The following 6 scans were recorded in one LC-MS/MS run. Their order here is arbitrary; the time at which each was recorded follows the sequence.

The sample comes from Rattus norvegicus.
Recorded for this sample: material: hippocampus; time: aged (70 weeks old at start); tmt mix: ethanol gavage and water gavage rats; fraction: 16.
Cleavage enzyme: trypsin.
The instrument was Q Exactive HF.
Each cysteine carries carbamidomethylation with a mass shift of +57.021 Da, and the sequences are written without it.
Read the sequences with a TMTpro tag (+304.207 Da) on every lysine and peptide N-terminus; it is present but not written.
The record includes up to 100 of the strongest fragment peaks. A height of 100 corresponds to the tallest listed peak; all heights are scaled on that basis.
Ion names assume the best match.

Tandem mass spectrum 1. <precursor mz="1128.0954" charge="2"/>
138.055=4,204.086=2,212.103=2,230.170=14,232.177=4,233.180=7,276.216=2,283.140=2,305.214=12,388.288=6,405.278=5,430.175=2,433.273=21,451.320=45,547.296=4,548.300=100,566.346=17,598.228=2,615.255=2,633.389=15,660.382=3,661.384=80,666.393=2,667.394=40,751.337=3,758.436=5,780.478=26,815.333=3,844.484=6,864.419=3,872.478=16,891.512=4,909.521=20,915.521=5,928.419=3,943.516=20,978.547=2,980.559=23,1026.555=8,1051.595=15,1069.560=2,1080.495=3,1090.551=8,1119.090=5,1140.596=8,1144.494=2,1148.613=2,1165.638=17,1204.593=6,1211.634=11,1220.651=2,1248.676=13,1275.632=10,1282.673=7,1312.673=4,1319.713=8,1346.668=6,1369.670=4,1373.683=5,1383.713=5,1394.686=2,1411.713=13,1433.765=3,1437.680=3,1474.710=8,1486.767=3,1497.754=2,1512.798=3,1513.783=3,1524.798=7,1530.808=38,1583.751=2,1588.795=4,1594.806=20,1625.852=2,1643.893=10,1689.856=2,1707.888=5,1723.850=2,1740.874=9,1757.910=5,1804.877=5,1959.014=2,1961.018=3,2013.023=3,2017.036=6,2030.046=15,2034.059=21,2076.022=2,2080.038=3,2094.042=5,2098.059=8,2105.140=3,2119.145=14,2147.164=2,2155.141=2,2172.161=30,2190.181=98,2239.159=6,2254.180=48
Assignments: 451.320 = y1 +K, 566.346 = y2 +D, 667.394 = y3 +T, 780.478 = y4 +I, 909.521 = y5 +E, 980.559 = y6 +A, 1051.595 = y7 +A, 1165.638 = y8 +N, 1312.673 = y9 +M(ox), 1383.713 = y10 +A, 1497.754 = y11 +N, 1594.806 = y12 +P, 1707.888 = y13 +L, 433.273 = b1 +Q, 548.300 = b2 +D, 661.384 = b3 +L, 758.436 = b4 +P, 872.478 = b5 +N, 943.516 = b6 +A, 1090.551 = b7 +M(ox), 1204.593 = b8 +N, 1275.632 = b9 +A, 1346.668 = b10 +A, 1588.795 = b12 +EI, 1689.856 = b13 +T, 1804.877 = b14 +D, 891.512 = y5-H2O, 1148.613 = y8-NH3, 1248.676 = y9-CH4SO, 1319.713 = y10-CH4SO, 1530.808 = y12-CH4SO, 1643.893 = y13-CH4SO, 1026.555 = b7-CH4SO, 1140.596 = b8-CH4SO, 1211.634 = b9-CH4SO, 1282.673 = b10-CH4SO, 1411.713 = b11-CH4SO, 1524.798 = b12-CH4SO, 1625.852 = b13-CH4SO, 1740.874 = b14-CH4SO, 405.278 = a1, 633.389 = a3, 844.484 = a5, 915.521 = a6, 1119.090 = prec-H2O++, 212.103 = internal PN, 283.140 = internal PNA, 430.175 = internal PNAM(ox), 615.255 = internal PNAM(ox)NA, 305.214 = intact tag
Best hit: QDLPNAM(ox)NAAEITDK - very high, 99%
RT: 58.1 min

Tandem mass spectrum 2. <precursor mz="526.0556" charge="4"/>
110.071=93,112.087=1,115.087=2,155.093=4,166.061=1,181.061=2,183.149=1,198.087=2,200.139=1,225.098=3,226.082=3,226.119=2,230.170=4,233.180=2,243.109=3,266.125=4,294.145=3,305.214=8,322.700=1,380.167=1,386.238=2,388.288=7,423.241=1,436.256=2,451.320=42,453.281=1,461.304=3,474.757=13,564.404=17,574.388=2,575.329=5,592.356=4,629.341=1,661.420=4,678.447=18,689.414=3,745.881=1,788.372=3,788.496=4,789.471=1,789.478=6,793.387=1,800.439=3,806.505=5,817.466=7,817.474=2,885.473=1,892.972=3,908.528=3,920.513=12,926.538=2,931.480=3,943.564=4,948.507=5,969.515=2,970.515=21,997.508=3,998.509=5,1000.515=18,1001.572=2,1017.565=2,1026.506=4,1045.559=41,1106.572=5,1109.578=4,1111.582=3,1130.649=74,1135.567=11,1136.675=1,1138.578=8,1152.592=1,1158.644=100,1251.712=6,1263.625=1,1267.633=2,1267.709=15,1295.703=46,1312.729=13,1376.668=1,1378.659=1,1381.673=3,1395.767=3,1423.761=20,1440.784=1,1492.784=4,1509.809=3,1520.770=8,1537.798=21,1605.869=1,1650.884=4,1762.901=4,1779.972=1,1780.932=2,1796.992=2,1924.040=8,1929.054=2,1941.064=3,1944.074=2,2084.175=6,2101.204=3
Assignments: 451.320 = y1 +K, 564.404 = y2 +L, 678.447 = y3 +N, 806.505 = y4 +Q, 943.564 = y5 +H, 436.256 = b1 +M, 592.356 = b2 +R, 689.414 = b3 +P, 817.466 = b4 +Q, 948.507 = b5 +M, 474.757 = b5++, 1045.559 = b6 +P, 1158.644 = b7 +I, 1295.703 = b8 +H, 1423.761 = b9 +Q, 1537.798 = b10 +N, 1650.884 = b11 +L, 788.496 = y4-H2O, 789.478 = y4-NH3, 926.538 = y5-NH3, 1136.675 = y7-NH3, 1267.709 = y8-NH3, 1395.767 = y9-NH3, 575.329 = b2-NH3, 800.439 = b4-NH3, 931.480 = b5-NH3, 1520.770 = b10-NH3, 661.420 = a3, 789.471 = a4, 920.513 = a5, 1017.565 = a6, 1130.649 = a7, 1509.809 = a10, 2101.204 = prec, 226.119 = internal PQ, 243.109 = internal QN, 266.125 = internal HQ, 380.167 = internal HQN, 110.071 = immonium H, 112.087 = immonium R-NH3, 305.214 = intact tag
Best hit: MRPQMPIHQNLK - very high, 99%
RT: 41.2 min

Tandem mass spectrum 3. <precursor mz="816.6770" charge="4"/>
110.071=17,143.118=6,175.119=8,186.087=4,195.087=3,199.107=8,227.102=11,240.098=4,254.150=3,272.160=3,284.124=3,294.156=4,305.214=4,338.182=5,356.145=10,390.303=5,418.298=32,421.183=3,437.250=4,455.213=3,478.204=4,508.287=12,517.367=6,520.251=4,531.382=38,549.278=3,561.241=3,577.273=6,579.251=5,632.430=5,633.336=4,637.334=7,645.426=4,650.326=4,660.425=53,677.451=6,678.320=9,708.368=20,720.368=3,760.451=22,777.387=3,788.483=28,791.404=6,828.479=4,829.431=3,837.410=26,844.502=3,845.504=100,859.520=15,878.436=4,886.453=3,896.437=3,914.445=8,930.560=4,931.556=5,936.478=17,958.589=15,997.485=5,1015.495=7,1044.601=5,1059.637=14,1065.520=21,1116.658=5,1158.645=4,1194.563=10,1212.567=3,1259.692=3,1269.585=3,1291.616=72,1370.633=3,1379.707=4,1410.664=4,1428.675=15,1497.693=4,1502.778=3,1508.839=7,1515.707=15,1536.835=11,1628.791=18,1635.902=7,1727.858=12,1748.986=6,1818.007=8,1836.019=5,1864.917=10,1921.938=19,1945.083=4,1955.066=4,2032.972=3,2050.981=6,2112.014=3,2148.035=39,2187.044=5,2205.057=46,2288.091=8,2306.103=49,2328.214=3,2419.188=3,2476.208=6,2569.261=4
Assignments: 175.119 = y1 +R, 338.182 = y2 +Y, 437.250 = y3 +V, 508.287 = y4 +A, 637.334 = y5 +E, 708.368 = y6 +A, 837.410 = y7 +E, 936.478 = y8 +V, 1065.520 = y9 +E, 1194.563 = y10 +E, 1291.616 = y11 +P, 1428.675 = y12 +H, 1515.707 = y13 +S, 1628.791 = y14 +L, 1727.858 = y15 +V, 1864.917 = y16 +H, 1921.938 = y17 +G, 2050.981 = y18 +E, 2148.035 = y19 +P, 2205.057 = y20 +G, 2306.103 = y21 +T, 2419.188 = y22 +I, 2476.208 = y23 +G, 418.298 = b1 +L, 531.382 = b2 +L, 660.425 = b3 +E, 788.483 = b4 +Q, 845.504 = b5 +G, 958.589 = b6 +I, 1059.637 = b7 +T, 1116.658 = b8 +G, 1536.835 = b12, 1635.902 = b13 +V, 1748.986 = b14 +L, 1836.019 = b15 +S, 2328.214 = b19, 1410.664 = y12-H2O, 1497.693 = y13-H2O, 2032.972 = y18-H2O, 2187.044 = y20-H2O, 2288.091 = y21-H2O, 828.479 = b5-NH3, 1818.007 = b15-H2O, 1955.066 = b16-H2O, 390.303 = a1, 632.430 = a3, 1508.839 = a12, 186.087 = internal QG, 195.087 = internal GH, 199.107 = internal PE-CO, 227.102 = internal PE, 254.150 = internal GIT-H2O, 272.160 = internal GIT, 284.124 = internal GPE, 294.156 = internal GHV, 356.145 = internal PEE, 421.183 = internal PEGH, 455.213 = internal PEEV, 520.251 = internal PEGHV, 633.336 = internal PEGHVL, 110.071 = immonium H, 305.214 = intact tag
Best hit: LLEQGITGPEGHVLSHPEEVEAEAVYR - very high, 99%
RT: 68.5 min

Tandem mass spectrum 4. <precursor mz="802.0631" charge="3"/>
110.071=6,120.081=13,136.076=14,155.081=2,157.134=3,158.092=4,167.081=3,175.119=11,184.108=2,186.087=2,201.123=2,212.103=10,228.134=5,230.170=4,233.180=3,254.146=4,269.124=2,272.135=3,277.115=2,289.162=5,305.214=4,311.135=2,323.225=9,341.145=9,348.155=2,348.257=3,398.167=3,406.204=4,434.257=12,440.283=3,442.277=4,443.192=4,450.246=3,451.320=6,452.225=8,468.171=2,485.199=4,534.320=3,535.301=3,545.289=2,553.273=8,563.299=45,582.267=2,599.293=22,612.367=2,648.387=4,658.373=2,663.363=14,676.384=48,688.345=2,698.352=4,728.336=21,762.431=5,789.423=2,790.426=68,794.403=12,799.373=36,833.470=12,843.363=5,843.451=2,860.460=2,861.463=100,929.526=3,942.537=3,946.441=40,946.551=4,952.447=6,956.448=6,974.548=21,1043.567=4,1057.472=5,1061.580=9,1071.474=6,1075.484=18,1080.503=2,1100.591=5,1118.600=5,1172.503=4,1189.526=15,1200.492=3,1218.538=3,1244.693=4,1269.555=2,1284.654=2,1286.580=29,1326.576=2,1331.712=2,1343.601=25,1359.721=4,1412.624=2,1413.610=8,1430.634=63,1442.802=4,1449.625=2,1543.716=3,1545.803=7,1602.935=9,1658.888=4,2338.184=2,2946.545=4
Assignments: 175.119 = y1 +R, 289.162 = y2 +N, 452.225 = y3 +Y, 599.293 = y4 +F, 728.336 = y5 +E, 799.373 = y6 +A, 946.441 = y7 +F, 1075.484 = y8 +E, 1189.526 = y9 +N, 1286.580 = y10 +P, 1343.601 = y11 +G, 1430.634 = y12 +S, 1543.716 = y13 +I, 434.257 = b1 +E, 563.299 = b2 +E, 676.384 = b3 +L, 790.426 = b4 +N, 861.463 = b5 +A, 974.548 = b6 +I, 1061.580 = b7 +S, 1118.600 = b8 +G, 158.092 = y1-NH3, 272.135 = y2-NH3, 582.267 = y4-NH3, 1057.472 = y8-H2O, 1172.503 = y9-NH3, 1269.555 = y10-NH3, 1326.576 = y11-NH3, 1412.624 = y12-H2O, 1413.610 = y12-NH3, 545.289 = b2-H2O, 658.373 = b3-H2O, 843.451 = b5-H2O, 1043.567 = b7-H2O, 1100.591 = b8-H2O, 535.301 = a2, 648.387 = a3, 762.431 = a4, 833.470 = a5, 946.551 = a6, 155.081 = internal GP, 184.108 = internal PN-CO, 186.087 = internal NA, 201.123 = internal IS, 212.103 = internal PN, 228.134 = internal LN, 269.124 = internal GPN, 341.145 = internal PNE, 348.155 = internal EFA, 398.167 = internal GPNE, 120.081 = immonium F, 136.076 = immonium Y, 305.214 = intact tag
Best hit: EELNAISGPNEFAEFYNR - very high, 99%
Likely also present: SAAEMYGSSFDLDYDFQR (3+, m/z 802.70): 450.246 = y3, 534.320 = b3, 663.363 = b4, 794.403 = b5, 843.363 = y6, 956.448 = y7, 1071.474 = y8, 1218.538 = y9, 1449.625 = y12
RT: 83.0 min

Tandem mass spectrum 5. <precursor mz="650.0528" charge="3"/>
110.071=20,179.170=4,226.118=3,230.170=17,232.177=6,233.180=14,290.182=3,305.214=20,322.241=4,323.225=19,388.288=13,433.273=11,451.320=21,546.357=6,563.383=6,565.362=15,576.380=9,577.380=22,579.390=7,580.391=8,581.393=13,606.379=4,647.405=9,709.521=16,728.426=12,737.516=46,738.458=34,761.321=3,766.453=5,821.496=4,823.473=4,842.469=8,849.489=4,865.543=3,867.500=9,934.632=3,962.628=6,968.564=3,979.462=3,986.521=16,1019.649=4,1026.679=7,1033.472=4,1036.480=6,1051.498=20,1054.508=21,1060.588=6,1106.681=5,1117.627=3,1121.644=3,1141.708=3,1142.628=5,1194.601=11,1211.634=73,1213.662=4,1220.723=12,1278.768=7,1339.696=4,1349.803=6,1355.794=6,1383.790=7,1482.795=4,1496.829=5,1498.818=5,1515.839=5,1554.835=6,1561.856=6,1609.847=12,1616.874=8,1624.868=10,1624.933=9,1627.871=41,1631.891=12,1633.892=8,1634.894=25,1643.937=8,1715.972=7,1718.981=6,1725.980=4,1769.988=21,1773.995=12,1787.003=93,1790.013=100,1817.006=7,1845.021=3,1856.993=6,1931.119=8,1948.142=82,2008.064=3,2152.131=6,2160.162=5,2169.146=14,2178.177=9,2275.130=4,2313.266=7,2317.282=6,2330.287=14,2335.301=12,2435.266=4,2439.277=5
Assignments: 451.320 = y1 +K, 565.362 = y2 +N, 728.426 = y3 +Y, 842.469 = y4 +N, 986.521 = y6 +GS, 1211.634 = y8 +PQ, 737.516 = b1 +K, 962.628 = b3 +PQ, 1019.649 = b4 +G, 1106.681 = b5 +S, 1220.723 = b6 +N, 1383.790 = b7 +Y, 1194.601 = y8-NH3, 709.521 = a1, 934.632 = a3, 1355.794 = a7, 1948.142 = prec, 305.214 = intact tag
Best hit: KPQGSNYNK - very high, 99%
RT: 30.4 min

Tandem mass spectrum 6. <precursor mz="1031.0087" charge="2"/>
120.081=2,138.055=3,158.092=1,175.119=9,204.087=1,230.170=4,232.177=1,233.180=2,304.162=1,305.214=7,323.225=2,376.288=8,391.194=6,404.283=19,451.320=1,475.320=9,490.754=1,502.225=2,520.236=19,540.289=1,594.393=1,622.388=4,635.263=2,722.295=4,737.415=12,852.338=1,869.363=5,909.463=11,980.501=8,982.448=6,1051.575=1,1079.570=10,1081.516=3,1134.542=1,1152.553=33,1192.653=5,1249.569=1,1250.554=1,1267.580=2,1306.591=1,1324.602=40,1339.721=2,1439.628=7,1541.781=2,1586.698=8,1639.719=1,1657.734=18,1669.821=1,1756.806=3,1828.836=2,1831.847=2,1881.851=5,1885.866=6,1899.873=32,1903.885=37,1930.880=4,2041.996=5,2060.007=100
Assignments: 175.119 = y1 +R, 304.162 = y2 +E, 391.194 = y3 +S, 520.236 = y4 +E, 635.263 = y5 +D, 722.295 = y6 +S, 869.363 = y7 +F, 982.448 = y8 +L, 1081.516 = y9 +V, 1152.553 = y10 +A, 1267.580 = y11 +D, 1324.602 = y12 +G, 1439.628 = y13 +D, 1586.698 = y14 +F, 1657.734 = y15 +A, 404.283 = b1 +V, 475.320 = b2 +A, 622.388 = b3 +F, 737.415 = b4 +D, 909.463 = b6 +GD, 980.501 = b7 +A, 1079.570 = b8 +V, 1192.653 = b9 +L, 1339.721 = b10 +F, 1541.781 = b12 +SD, 158.092 = y1-NH3, 502.225 = y4-H2O, 852.338 = y7-NH3, 1134.542 = y10-H2O, 1249.569 = y11-H2O, 1250.554 = y11-NH3, 1306.591 = y12-H2O, 1639.719 = y15-H2O, 376.288 = a1, 594.393 = a3, 1051.575 = a8, 120.081 = immonium F, 305.214 = intact tag
Best hit: VAFDGDAVLFSDESER - very high, 99%
RT: 82.1 min